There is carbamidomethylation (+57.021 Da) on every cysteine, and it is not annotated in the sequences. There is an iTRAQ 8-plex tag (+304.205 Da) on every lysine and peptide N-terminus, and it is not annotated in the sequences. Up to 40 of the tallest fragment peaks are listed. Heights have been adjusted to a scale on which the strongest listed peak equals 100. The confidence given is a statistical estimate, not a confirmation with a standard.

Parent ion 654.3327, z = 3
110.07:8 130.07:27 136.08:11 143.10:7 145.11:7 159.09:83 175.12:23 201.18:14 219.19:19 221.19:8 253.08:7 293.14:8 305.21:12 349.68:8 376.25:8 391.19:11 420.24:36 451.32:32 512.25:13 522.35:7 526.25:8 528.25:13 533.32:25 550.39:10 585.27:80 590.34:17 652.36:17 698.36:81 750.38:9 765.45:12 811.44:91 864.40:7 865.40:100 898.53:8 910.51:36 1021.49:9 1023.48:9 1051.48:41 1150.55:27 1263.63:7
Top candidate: DIGCDWVIIGHSER
ID confidence: confident, 99%
Modifications: only the fixed ones; Calculated monoisotopic mass: 1959.9780 Da; Share of listed intensity explained: 75%; Cleavages seen: 12 of 13; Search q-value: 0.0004; Source protein: Triosephosphate isomerase (PTTT1_LOCUS40567, A0A8J9T2Y1); Location: 99-112; Protein's organism: Phaeodactylum tricornutum; Precursor neutral mass: 1959.976 Da
Explained peaks: 110.07 = imm(H), 159.09 = imm(W), 175.12 = y1, 293.14 = y5^2, 349.68 = y6^2, 391.19 = y3, 420.24 = b1, 528.25 = y4, 533.32 = b2, 585.27 = y5, 590.34 = b3, 698.36 = y6, 750.38 = b4, 811.44 = y7, 865.40 = b5, 910.51 = y8, 1023.48 = a6, 1051.48 = b6, 1150.55 = b7, 1263.63 = b8

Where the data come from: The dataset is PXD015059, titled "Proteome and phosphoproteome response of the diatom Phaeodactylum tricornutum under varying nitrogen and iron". The sample originates from Phaeodactylum tricornutum. Recorded for this sample: material: cells. For digestion, trypsin was used. The instrument used was LTQ Orbitrap Velos.